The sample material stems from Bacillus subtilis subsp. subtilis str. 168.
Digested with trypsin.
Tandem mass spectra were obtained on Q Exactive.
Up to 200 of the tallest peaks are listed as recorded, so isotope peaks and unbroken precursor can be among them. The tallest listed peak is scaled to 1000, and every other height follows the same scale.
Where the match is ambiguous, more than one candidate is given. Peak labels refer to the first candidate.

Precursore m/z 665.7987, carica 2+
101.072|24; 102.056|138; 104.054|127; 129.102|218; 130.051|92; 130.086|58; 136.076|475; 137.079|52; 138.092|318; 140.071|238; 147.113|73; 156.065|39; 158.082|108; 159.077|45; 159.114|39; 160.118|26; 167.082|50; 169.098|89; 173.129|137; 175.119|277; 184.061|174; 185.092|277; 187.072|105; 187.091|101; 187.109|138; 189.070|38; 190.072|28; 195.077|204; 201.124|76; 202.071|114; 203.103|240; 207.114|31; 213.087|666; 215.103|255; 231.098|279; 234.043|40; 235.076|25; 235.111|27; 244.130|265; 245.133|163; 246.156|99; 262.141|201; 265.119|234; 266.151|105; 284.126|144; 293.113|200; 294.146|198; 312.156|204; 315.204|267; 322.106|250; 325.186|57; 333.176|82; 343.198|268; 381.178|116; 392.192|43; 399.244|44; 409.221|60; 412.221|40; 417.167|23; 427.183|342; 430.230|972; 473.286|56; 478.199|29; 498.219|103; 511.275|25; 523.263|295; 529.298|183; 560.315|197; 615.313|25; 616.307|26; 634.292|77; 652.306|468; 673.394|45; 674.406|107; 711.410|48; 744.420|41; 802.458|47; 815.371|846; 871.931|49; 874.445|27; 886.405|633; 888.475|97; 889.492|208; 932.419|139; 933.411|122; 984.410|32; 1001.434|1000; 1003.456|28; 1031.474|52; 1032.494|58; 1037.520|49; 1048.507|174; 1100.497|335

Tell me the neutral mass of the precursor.
The calculation (m/z − 1.00728) × 2 returns 1329.583 Da.

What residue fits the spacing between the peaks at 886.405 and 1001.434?
Taking the difference yields 115.029, in agreement with aspartate (D), residue mass 115.027.

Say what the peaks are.
mz,ion
175.119,y(1)+ +R
246.156,y(2)+ +A
409.221,y(3)+ +Y
523.263,y(4)+ +N
652.306,y(5)+ +E
815.371,y(6)+ +Y
886.405,y(7)+ +A
1001.434,y(8)+ +D
1100.497,y(9)+ +V
231.098,b(2)+ +ET
392.192,y(3)-NH3+
634.292,y(5)-H2O+
984.410,y(8)-NH3+
213.087,b(2)-H2O+
312.156,b(3)-H2O+
427.183,b(4)-H2O+
498.219,b(5)-H2O+
102.056,a(1)+
203.103,a(2)+
159.077,int(DA-CO)
173.129,int(TV-CO)
187.072,int(DA)
187.109,int(VD-CO)
201.124,int(TV)
215.103,int(VD)
265.119,int(YE-CO)
293.113,int(YE)
136.076,imm Y
137.079,imm Y 13C

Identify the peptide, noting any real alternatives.
ETVDAYENYAR 99%

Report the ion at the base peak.
m/z 1001.434 is labelled y(8)+, which refers to the last 8 residues (DAYENYAR), charge 1+.

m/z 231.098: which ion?
The peak at m/z 231.098 is assigned to b(2)+, which represents the first 2 residues (ET), charge 1+.

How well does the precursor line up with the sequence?
Against the calculated m/z of 665.7991, the error is -0.6 ppm.